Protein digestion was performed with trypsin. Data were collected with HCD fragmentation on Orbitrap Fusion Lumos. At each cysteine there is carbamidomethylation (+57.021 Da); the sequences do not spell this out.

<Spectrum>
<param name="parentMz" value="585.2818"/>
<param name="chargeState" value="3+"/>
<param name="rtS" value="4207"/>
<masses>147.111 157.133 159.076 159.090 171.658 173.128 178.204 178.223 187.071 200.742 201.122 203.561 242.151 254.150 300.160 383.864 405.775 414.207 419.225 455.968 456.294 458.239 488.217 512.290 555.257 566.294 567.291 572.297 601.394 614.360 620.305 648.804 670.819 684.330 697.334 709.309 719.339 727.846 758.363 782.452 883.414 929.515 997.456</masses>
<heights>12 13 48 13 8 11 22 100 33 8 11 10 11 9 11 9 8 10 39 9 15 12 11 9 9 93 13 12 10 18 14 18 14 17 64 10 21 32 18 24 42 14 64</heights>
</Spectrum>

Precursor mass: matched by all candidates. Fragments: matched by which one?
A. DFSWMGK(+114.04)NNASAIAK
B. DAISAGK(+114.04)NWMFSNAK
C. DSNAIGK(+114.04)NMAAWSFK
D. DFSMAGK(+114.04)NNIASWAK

B (DAISAGK(+114.04)NWMFSNAK). Matches among the b and y ions: 1 for A, 10 for B, 2 for C and 1 for D.

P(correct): 99%
Ion assignments:
ion	m/z
y5	566.29
y6	697.33
y8	997.46
a2	159.08
y7	883.41
y4	419.23
b2	187.07
y12(2+)	727.85
y12-NH3(2+)	719.34
y11(2+)	684.33
y9(2+)	620.31
imm W	159.09
y1	147.11
SAGK(+114.04) internal	458.24
y2-NH3	201.12
GK(+114.04)N internal	414.21